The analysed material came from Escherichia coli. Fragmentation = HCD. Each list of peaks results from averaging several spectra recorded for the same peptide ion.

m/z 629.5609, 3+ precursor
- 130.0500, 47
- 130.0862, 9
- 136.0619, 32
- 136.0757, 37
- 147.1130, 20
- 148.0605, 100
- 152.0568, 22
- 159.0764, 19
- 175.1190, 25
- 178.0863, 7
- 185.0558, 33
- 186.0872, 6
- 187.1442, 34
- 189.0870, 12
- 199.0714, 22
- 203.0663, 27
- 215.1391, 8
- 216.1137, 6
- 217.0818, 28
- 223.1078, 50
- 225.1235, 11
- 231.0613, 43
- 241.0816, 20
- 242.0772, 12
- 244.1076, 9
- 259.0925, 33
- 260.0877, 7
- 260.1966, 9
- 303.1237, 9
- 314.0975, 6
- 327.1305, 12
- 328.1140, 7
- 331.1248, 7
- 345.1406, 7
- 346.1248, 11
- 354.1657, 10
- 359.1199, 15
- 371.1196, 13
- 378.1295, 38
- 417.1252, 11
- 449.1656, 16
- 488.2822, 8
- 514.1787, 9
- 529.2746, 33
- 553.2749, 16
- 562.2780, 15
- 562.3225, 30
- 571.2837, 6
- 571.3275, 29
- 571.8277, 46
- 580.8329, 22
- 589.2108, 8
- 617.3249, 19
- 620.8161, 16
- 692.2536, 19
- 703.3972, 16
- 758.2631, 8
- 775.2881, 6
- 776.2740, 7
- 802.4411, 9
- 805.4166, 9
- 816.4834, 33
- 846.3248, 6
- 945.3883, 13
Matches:
- DDFANETADDADAGDSEE (prob. 0.90)
Modified residues: none; Theoretical neutral mass: 1885.6610 Da; Bond coverage: 5 of 17; Order taken from the database: N5-E6, T7-E17
Fragment assignments:
* 148.0605 = y1
* 231.0613 = b2
* 378.1295 = b3
* 449.1656 = b4
* 692.2536 = b6
* 130.0500 = y1-H2O
* 259.0925 = y2-H2O
* 346.1248 = y3-H2O
* 589.2108 = y6-H2O
* 775.2881 = b7-H2O
* 776.2740 = b7-NH3
* 846.3248 = b8-H2O
* 203.0663 = a2
* 242.0772 = int(GDS-H2O)
* 260.0877 = int(GDS)
* 327.1305 = int(NET-H2O)
* 331.1248 = int(AGDS)
* 345.1406 = int(NET)
* 359.1199 = int(DAGD)
* 417.1252 = int(DDAD)